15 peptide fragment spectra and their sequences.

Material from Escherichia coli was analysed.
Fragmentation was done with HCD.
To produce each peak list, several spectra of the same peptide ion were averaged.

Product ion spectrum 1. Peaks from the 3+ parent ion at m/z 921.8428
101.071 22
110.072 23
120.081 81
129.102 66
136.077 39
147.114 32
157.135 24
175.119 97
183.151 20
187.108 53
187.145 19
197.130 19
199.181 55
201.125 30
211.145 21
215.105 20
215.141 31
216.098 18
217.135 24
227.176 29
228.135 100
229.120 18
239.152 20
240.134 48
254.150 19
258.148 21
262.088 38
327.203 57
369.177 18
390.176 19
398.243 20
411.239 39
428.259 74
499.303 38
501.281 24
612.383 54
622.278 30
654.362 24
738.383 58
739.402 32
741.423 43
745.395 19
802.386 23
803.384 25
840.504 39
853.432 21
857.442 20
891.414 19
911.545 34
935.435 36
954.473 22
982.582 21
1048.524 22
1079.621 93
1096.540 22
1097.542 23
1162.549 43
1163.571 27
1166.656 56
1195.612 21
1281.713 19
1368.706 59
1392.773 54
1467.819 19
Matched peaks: y1 = 175.119, y4 = 428.259, y5 = 499.303, y6 = 612.383, y7 = 741.423, y8 = 840.504, y9 = 911.545, y10 = 982.582, y11 = 1079.621, y12 = 1166.656, y13 = 1281.713, y14 = 1368.706, y15 = 1467.819, b2 = 229.120, y4-NH3 = 411.239, a2 = 201.125, int. ASG = 216.098, int. PAA = 240.134, int. PGV = 254.150, int. SGL = 258.148
Peptide: LN[Deamidated]VALTASGLLELVSDSPAAVELAPGVR 0.99
Mods: deamidation on N2

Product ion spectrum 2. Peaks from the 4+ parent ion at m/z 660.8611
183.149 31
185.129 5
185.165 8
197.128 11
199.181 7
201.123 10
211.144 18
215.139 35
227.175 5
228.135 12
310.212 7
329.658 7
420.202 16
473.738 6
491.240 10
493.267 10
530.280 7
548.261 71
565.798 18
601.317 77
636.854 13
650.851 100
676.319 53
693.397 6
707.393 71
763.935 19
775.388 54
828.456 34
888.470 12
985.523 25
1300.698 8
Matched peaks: y4 = 420.202, y5 = 491.240, y6 = 548.261, y7 = 676.319, y8 = 775.388, y9 = 888.470, y10 = 985.523, y10^2 = 493.267, b8^2 = 473.738, b9^2 = 530.280, b10^2 = 565.798, b11^2 = 601.317, b12 = 1300.698, b12^2 = 650.851, b13^2 = 707.393, b14^2 = 763.935, b15^2 = 828.456, int. PI-CO = 183.149, int. IA = 185.129, int. II-CO = 199.181, int. PI = 211.144, int. II = 227.175, int. VQ = 228.135, int. PIV = 310.212
Peptide: LMAAHRHEIAAVIIEPIVQGAGGMR 0.99
Mods: none

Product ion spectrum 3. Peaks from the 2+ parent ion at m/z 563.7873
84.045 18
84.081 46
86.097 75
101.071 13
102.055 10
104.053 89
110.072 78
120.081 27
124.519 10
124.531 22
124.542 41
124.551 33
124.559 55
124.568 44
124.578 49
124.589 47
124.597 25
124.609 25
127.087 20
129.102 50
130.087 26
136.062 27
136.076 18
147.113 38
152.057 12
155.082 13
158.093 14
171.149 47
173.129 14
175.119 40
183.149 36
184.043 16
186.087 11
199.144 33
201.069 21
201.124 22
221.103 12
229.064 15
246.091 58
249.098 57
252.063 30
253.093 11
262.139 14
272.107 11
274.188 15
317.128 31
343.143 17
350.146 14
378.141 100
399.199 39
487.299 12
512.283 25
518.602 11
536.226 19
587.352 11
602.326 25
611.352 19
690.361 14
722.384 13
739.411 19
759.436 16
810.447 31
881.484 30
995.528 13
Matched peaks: y1 = 147.113, y2 = 262.139, y3 = 399.199, y4 = 512.283, y5 = 611.352, y6 = 739.411, y7 = 810.447, y8 = 881.484, y9 = 995.528, b2 = 246.091, b3 = 317.128, y1-H2O = 129.102, y1-NH3 = 130.087, y6-NH3 = 722.384, b2-NH3 = 229.064, imm(Q-NH3) = 84.045, imm(K-NH3) = 84.081, imm(L/I) = 86.097, imm(Q) = 101.071, imm(M) = 104.053, imm(H) = 110.072
Peptide: MNAAQVLHDK 0.99
Mods: none

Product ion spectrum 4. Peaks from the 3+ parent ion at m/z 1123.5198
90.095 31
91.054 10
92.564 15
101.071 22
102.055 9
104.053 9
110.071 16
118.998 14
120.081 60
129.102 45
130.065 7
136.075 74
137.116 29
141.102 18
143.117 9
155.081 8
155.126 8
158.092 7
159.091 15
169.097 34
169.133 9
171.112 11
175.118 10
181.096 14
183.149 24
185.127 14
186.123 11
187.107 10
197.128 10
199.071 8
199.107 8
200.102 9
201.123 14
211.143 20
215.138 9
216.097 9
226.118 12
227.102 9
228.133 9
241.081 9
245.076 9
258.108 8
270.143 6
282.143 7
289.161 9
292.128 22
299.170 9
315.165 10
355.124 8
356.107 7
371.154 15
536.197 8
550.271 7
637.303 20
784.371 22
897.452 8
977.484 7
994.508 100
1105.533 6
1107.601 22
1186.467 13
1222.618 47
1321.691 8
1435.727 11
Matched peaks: y1 = 175.118, y3 = 289.161, y5 = 550.271, y6 = 637.303, y7 = 784.371, y8 = 897.452, y9 = 994.508, y11 = 1222.618, y12 = 1321.691, y13 = 1435.727, b10 = 1186.467, y1-NH3 = 158.092, y9-NH3 = 977.484, y10-H2O = 1105.533, int. YQED = 536.197, imm(Q) = 101.071, imm(E) = 102.055, imm(M) = 104.053, imm(F) = 120.081, imm(Y) = 136.075
Peptide: MKYDTSELCDIYQEDVNVVEPLFSNFGGR 0.90
Mods: none

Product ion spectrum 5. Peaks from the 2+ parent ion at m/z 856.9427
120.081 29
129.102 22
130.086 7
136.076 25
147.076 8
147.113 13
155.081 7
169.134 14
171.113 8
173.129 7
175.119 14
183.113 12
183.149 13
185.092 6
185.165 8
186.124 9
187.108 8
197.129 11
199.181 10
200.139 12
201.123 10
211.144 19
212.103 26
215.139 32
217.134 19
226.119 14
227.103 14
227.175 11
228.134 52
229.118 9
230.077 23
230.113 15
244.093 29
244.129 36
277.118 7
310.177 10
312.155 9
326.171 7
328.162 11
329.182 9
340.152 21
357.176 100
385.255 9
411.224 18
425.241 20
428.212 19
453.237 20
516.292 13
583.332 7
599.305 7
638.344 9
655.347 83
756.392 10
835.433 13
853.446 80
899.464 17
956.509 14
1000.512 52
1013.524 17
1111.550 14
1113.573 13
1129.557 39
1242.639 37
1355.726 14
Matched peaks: y1 = 147.113, y2 = 310.177, y3 = 411.224, y5 = 655.347, y6 = 756.392, y7 = 853.446, y8 = 1000.512, y9 = 1129.557, y10 = 1242.639, y11 = 1355.726, b2 = 229.118, y1-H2O = 129.102, y1-NH3 = 130.086, y7-H2O = 835.433, y9-H2O = 1111.550, b3-H2O = 340.152, b4-H2O = 453.237, a2 = 201.123, int. LL-CO = 199.181, int. LL = 227.175, int. EF = 277.118, imm(F) = 120.081, imm(Y) = 136.076
Peptide: LN[Deamidated]ELLEFPTPFTYK 0.99
Mods: deamidation on N2

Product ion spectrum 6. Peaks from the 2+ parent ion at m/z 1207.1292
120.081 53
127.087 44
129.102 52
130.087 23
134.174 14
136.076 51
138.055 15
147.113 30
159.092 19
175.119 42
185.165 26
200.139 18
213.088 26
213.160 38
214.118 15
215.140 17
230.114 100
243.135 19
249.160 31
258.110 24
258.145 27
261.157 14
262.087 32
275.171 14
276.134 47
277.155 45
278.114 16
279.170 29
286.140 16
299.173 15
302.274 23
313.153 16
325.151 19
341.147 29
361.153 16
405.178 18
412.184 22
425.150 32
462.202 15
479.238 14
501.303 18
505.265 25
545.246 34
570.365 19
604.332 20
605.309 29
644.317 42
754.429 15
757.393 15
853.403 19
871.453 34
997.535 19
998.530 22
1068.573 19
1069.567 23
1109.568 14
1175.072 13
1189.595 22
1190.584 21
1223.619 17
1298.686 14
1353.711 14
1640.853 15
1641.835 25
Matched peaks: y5 = 545.246, y6 = 644.317, y7 = 757.393, y8 = 871.453, y12 = 1353.711, y15 = 1640.853, b2 = 213.160, y11-NH3 = 1223.619, a2 = 185.165, imm(F) = 120.081, y15 isotope = 1641.835
Peptide: LVFQEGVSAEIQQINIVGNHAF 0.90
Mods: none

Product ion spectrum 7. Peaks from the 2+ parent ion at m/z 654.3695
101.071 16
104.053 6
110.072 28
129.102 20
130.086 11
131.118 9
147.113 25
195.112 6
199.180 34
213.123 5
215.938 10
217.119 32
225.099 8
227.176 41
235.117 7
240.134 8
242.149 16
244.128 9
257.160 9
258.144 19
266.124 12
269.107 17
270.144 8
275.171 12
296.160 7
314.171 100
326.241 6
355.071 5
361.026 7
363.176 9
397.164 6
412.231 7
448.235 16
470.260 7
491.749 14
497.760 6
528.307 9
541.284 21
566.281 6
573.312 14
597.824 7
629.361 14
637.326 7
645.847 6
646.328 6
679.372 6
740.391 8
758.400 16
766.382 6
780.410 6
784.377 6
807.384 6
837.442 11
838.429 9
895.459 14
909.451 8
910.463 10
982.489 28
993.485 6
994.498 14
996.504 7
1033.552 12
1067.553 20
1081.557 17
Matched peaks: y1 = 147.113, y2 = 275.171, y5 = 528.307, y6 = 629.361, y7 = 758.400, y8 = 895.459, y8^2 = 448.235, y9 = 982.489, y9^2 = 491.749, y10 = 1081.557, y10^2 = 541.284, y11^2 = 597.824, b2 = 227.176, b3 = 326.241, b6 = 679.372, b7 = 780.410, b8 = 837.442, b10 = 1033.552, y1-H2O = 129.102, y1-NH3 = 130.086, y2-H2O = 257.160, y2-NH3 = 258.144, y7-H2O = 740.391, a2 = 199.180, precursor-NH3^2 = 645.847, int. SH = 225.099, imm(Q) = 101.071, imm(H) = 110.072
Peptide: LLVSHETGPVQK 0.99
Mods: none

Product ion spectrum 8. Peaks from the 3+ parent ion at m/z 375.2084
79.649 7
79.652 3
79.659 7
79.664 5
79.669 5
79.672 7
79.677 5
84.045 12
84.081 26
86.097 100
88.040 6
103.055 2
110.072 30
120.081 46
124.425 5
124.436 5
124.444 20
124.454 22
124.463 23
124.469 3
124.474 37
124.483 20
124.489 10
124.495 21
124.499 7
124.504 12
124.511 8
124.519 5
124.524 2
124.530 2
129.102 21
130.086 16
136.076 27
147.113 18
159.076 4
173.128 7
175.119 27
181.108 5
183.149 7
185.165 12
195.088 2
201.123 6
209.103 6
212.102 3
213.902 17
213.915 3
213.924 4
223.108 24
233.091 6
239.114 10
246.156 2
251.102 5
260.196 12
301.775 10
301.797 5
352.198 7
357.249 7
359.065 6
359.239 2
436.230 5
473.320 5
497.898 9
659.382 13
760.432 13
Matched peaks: y1 = 175.119, y2 = 246.156, y4 = 473.320, y6 = 659.382, y7 = 760.432, b2 = 201.123, a2 = 173.128, imm(E-H2O) = 84.045, imm(K-NH3) = 84.081, imm(L/I) = 86.097, imm(Y) = 136.076
Peptide: LSYTGEVKAR 0.99
Mods: none

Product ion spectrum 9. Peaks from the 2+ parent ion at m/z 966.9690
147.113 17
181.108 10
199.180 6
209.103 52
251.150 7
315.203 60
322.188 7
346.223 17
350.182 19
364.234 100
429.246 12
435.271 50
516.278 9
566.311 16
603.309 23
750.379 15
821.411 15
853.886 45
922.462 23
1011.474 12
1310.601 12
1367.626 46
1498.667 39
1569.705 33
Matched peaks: y1 = 147.113, y3 = 315.203, y4 = 429.246, y5 = 516.278, y6 = 603.309, y7 = 750.379, y8 = 821.411, y9 = 922.462, y12 = 1310.601, y13 = 1367.626, y14 = 1498.667, y15 = 1569.705, y16^2 = 853.886, b3 = 364.234, b4 = 435.271, b5 = 566.311, b9 = 1011.474, b3-H2O = 346.223, a2 = 199.180, int. HA-CO = 181.108, int. HA = 209.103, int. LH = 251.150, int. LHA = 322.188
Peptide: LLHAMGC[Carbamidomethyl]EVTAFSSNPAK 0.99
Mods: carbamidomethylation on C7

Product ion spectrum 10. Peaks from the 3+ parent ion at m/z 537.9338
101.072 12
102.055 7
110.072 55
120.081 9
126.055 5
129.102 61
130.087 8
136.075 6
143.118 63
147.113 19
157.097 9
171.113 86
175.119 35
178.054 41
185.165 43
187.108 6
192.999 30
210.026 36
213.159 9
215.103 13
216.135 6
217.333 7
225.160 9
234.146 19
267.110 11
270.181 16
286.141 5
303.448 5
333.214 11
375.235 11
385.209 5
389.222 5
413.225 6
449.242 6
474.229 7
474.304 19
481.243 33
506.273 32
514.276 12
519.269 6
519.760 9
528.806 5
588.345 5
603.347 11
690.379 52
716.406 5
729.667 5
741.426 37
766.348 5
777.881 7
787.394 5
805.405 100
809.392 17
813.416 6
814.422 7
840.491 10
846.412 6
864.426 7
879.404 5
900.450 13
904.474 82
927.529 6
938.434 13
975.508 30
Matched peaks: y1 = 175.119, y4 = 506.273, b3 = 389.222, b6 = 716.406, imm(E) = 102.055, imm(Y) = 136.075
Peptide: M[Oxidation]KILVDENM[Oxidation]PYAR 0.90
Mods: oxidation on M1 and oxidation on M9

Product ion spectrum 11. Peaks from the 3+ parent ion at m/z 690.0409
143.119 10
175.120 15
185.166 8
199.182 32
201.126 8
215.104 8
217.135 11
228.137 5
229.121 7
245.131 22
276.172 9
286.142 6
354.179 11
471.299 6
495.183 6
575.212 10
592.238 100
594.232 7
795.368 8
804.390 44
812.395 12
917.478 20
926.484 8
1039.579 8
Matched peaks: y1 = 175.120, y3 = 495.183, y4 = 592.238, y6 = 804.390, y7 = 917.478, b4 = 471.299, y4-NH3 = 575.212, a2 = 199.182, int. PF-CO = 217.135, int. PF = 245.131
Peptide: LLPFIPDNAGILIVPC[Carbamidomethyl]C[Carbamidomethyl]R 0.90
Mods: carbamidomethylation on C16 and carbamidomethylation on C17

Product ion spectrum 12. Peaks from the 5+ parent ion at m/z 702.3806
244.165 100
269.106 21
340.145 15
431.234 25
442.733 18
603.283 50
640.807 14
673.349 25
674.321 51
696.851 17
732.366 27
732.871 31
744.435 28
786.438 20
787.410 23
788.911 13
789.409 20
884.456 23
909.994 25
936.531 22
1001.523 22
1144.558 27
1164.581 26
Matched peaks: y3 = 431.234, y5 = 603.283, y6 = 674.321, y7 = 787.410, y8 = 884.456, y8^2 = 442.733, y17^2 = 909.994, b2 = 269.106, b3 = 340.145, b12^2 = 696.851, b13^2 = 732.366, b14^2 = 788.911, b13^2 isotope = 732.871, b14^2 isotope = 789.409
Peptide: MHAPTERLDEVIALLPGAERPTILPLAGDQQR 0.90
Mods: none

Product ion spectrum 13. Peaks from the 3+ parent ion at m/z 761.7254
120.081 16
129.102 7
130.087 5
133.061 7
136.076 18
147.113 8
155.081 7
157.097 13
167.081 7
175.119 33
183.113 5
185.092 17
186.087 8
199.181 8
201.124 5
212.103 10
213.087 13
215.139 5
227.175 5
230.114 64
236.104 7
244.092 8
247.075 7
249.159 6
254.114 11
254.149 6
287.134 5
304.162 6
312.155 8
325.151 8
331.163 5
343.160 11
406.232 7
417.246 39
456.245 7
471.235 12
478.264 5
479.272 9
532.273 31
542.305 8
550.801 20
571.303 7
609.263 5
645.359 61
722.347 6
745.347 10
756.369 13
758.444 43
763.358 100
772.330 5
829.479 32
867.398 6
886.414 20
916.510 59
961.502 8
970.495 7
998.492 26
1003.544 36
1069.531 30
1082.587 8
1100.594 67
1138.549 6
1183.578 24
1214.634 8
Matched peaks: y1 = 175.119, y2 = 304.162, y3 = 417.246, y4 = 532.273, y5 = 645.359, y6 = 758.444, y7 = 829.479, y8 = 916.510, y9 = 1003.544, y10 = 1100.594, y10^2 = 550.801, y11 = 1214.634, b4 = 471.235, b7 = 756.369, b9 = 998.492, b10 = 1069.531, b11 = 1183.578, y2-NH3 = 287.134, y10-H2O = 1082.587, b8-H2O = 867.398, a2 = 249.159, a9 = 970.495, int. PS-CO = 157.097, int. PS-H2O = 167.081, int. PS = 185.092, int. AN = 186.087, int. IL-CO = 199.181, int. NP = 212.103, int. IL = 227.175, int. PSSA = 343.160, int. PSSAI = 456.245, imm(Y) = 136.076
Peptide: LYGHVADELANPSSAILDIER 0.99
Mods: none

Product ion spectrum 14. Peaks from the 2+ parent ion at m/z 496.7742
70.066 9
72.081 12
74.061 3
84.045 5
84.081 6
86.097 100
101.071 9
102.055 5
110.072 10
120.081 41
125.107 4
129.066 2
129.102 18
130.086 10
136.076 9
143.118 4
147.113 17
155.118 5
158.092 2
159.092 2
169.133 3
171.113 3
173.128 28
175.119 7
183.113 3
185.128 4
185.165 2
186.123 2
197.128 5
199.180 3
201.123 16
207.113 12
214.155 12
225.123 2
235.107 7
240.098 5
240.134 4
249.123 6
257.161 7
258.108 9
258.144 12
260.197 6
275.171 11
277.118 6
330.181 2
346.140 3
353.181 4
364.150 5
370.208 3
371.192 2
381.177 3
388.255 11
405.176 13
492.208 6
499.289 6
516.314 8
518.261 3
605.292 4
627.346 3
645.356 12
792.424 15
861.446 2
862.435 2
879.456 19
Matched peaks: y1 = 147.113, y2 = 275.171, y3 = 388.255, y4 = 516.314, y5 = 645.356, y6 = 792.424, y7 = 879.456, b2 = 201.123, b5 = 605.292, y1-H2O = 129.102, y1-NH3 = 130.086, y2-H2O = 257.161, y2-NH3 = 258.144, y4-NH3 = 499.289, y5-H2O = 627.346, y7-H2O = 861.446, y7-NH3 = 862.435, b2-H2O = 183.113, b3-H2O = 330.181, a2 = 173.128, int. SF-CO = 207.113, int. SF = 235.107, int. EQ-H2O = 240.098, int. FE-CO = 249.123, int. EQ = 258.108, int. FE = 277.118, int. SFE-H2O = 346.140, int. EQL-H2O = 353.181, int. SFE = 364.150, int. QLQ = 370.208, int. EQL = 371.192, int. FEQ = 405.176, int. SFEQ = 492.208, int. FEQL = 518.261, imm(E-H2O) = 84.045, imm(K-NH3) = 84.081, imm(L/I) = 86.097, imm(Q) = 101.071, imm(E) = 102.055, imm(F) = 120.081
Peptide: LSFEQLQK 0.99
Mods: none

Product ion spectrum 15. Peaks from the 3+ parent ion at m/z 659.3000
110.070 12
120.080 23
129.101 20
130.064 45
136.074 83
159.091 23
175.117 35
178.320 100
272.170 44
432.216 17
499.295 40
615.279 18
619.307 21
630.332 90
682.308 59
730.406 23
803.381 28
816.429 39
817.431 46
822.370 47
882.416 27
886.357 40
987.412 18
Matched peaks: y1 = 175.117, y3 = 432.216, y5 = 682.308, y7 = 886.357, y8 = 987.412, b8 = 803.381, y7-CH4SO = 822.370, imm(Y) = 136.074, imm(W) = 159.091
Peptide: LPTGVGYDWTGM[Oxidation]SYQER 0.90
Mods: oxidation on M12